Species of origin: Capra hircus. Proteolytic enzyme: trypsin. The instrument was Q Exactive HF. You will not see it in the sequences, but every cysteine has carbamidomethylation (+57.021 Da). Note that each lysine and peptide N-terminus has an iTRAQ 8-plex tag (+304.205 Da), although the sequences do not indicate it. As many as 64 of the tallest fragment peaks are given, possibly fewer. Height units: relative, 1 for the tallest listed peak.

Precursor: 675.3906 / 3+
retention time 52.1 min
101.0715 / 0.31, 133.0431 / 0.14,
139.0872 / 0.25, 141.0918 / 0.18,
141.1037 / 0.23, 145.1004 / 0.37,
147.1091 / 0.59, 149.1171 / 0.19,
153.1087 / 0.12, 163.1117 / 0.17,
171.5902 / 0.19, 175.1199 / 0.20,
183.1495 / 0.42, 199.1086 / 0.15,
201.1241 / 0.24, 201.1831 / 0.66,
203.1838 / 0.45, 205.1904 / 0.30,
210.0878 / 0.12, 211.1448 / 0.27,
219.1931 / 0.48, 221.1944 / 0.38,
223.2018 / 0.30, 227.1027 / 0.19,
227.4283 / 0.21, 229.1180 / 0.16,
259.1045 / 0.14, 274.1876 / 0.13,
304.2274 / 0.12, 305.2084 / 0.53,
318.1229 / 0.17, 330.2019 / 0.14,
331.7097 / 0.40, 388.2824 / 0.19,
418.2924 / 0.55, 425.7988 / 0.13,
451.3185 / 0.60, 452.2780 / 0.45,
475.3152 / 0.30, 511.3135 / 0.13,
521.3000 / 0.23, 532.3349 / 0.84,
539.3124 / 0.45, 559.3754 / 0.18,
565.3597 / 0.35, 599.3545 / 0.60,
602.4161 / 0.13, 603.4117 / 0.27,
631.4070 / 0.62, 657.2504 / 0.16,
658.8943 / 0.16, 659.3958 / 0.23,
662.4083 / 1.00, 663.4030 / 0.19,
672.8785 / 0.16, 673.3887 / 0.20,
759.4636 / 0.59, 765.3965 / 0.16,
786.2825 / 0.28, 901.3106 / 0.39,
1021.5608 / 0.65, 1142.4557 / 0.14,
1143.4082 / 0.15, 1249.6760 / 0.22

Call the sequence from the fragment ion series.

Neutral mass 2023.150 Da (precursor m/z 675.3906, 3+).

Series: y; read from: C-terminus; start: water plus a proton (19.018):
y1 451.3185: +432.3007 = K(+304.21)
y2 565.3597: +114.0412 = N
y3 662.4083: +97.0486 = P
Last y -> MH+ (whole peptide): 1361.75 = an unassigned stretch

b series, N-terminal end first, starting from the mass of a proton (1.007):
b1 418.2924: +417.2851 = L/I with the terminal +304.21
b2 475.3152: +57.0228 = G
b3 532.3349: +57.0197 = G
b4 631.4070: +99.0721 = V
b5 759.4636: +128.0566 = Q
b7 1021.5608: +262.0972 = a gap, perhaps D + F, or M + M
b9 1249.6760: +228.1152 = a gap, perhaps D + L/I, or E + V

Given the precursor mass, the b ion at 1249.6760 and the y ion at 662.4083 break bonds that are 113.08 apart: L/I

These singly charged ions give only part of the sequence: LGGVQ<gap 262.0972><gap 228.1152>LPNK. Leu and Ile weigh the same, so both are written L.

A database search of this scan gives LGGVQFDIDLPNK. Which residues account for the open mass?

FD accounts for the 262.0972 gap (calc. 262.095).
ID accounts for the 228.1152 gap (calc. 228.111).
Calculated mass 2023.156 Da; observed 2023.150 Da.

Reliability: confident
Interpreted peaks: 662.4083 [y3] | 532.3349 [b3] | 1021.5608 [b7] | 631.4070 [b4] | 451.3185 [y1] | 759.4636 [b5] | 418.2924 [b1] | 331.7097 [y3^2] | 565.3597 [y2] | 101.0715 [immonium Q] | 475.3152 [b2] | 603.4117 [a4] | 1249.6760 [b9]